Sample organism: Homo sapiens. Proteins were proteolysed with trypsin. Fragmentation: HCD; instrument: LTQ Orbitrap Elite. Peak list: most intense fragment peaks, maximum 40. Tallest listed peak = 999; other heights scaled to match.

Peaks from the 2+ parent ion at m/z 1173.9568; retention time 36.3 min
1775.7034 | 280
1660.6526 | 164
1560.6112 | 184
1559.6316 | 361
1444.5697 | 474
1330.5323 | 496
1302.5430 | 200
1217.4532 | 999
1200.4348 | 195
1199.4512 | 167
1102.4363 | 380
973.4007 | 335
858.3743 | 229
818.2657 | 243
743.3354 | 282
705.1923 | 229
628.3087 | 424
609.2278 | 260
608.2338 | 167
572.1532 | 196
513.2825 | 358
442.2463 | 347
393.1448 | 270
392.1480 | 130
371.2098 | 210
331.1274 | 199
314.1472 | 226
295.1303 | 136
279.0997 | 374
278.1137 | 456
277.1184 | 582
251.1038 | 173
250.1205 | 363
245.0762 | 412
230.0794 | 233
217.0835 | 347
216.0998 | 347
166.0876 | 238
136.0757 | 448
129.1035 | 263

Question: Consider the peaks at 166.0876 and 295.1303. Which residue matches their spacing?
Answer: With a residue mass of 129.0426, glutamate (E) matches the gap of 129.0427.

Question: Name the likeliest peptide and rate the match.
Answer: KNQAADDDDEDLNDTNYDEF (confidence 99%)

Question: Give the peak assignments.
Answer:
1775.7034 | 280 [n/a]
1660.6526 | 164 [b15]
1560.6112 | 184 [n/a]
1559.6316 | 361 [b14]
1444.5697 | 474 [b13]
1330.5323 | 496 [b12]
1302.5430 | 200 [n/a]
1217.4532 | 999 [b11]
1200.4348 | 195 [b11-NH3]
1199.4512 | 167 [b11-H2O]
1102.4363 | 380 [b10]
973.4007 | 335 [b9]
858.3743 | 229 [b8]
818.2657 | 243 [n/a]
743.3354 | 282 [b7]
705.1923 | 229 [n/a]
628.3087 | 424 [b6]
609.2278 | 260 [b11 2+]
608.2338 | 167 [n/a]
572.1532 | 196 [n/a]
513.2825 | 358 [b5]
442.2463 | 347 [b4]
393.1448 | 270 [int NYD]
392.1480 | 130 [y3-H2O]
371.2098 | 210 [b3]
331.1274 | 199 [int NDT]
314.1472 | 226 [int NQA]
295.1303 | 136 [y2]
279.0997 | 374 [int YD]
278.1137 | 456 [int NY]
277.1184 | 582 [y2-H2O]
251.1038 | 173 [int YD-CO]
250.1205 | 363 [int NY-CO]
245.0762 | 412 [int DE]
230.0794 | 233 [int ND]
217.0835 | 347 [int DT]
216.0998 | 347 [int TN]
166.0876 | 238 [y1]
136.0757 | 448 [imm(Y)]
129.1035 | 263 [n/a]

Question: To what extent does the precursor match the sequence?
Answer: Theoretical m/z = 1173.9595, thus error = -2.3 ppm.

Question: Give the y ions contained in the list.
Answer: y1 and y2.

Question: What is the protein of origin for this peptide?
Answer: Pre-mRNA-processing factor 6 (PRPF6, O94906), residues 62 to 81.